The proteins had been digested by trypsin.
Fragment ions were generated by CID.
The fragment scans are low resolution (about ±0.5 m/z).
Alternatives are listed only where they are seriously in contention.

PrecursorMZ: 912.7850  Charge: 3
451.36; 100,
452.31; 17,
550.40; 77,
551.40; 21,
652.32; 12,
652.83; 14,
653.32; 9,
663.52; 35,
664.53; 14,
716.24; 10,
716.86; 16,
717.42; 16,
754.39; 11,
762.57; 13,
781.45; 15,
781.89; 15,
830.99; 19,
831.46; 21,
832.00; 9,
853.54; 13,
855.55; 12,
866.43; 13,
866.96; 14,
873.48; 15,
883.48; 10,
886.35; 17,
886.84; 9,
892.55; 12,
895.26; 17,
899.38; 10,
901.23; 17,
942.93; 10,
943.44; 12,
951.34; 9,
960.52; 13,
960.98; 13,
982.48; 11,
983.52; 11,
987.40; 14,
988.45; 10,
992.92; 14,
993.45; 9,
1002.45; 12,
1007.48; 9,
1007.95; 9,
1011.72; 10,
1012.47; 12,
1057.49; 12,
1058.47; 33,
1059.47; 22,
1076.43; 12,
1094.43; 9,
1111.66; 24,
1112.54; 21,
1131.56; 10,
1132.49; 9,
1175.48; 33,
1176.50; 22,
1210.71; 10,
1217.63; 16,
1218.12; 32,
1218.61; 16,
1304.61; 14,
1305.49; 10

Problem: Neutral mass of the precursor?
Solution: By the relation M = (m/z − 1.00728) × 3, M is 2735.333 Da.

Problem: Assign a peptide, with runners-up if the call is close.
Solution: [Acetyl]-MEPNDSTSTAVEEPDSLEVLVK[TMTpro] [99%]

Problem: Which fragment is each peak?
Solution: y1 = 451.36 | y2 = 550.40 | y3 = 663.52 | y4 = 762.57 | y11^2 = 781.45 | y12^2 = 830.99 | y13^2 = 866.43 | y15^2 = 960.52 | y20^2 = 1218.12 | b6 = 716.24 | b10 = 1076.43 | b11 = 1175.48 | b12 = 1304.61 | b8-18 = 886.35 | b9-18 = 987.40 | b10-18 = 1058.47 | y1 M+1 = 452.31 | y2 M+1 = 551.40 | y3 M+1 = 664.53 | b9-18 M+1 = 988.45 | b10-18 M+1 = 1059.47 | b11 M+1 = 1176.50 | b12 M+1 = 1305.49

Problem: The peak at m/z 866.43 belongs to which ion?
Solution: m/z 866.43 = y13^2; the last 13 residues (AVEEPDSLEVLVK), charge 2+.

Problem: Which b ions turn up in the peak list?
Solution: b6, b10, b11 and b12.

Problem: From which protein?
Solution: Large proline-rich protein BAG6 (BAG6, P46379), residues 1 to 22.

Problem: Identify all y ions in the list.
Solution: y1, y2, y3, y4, y11, y12, y13, y15 and y20.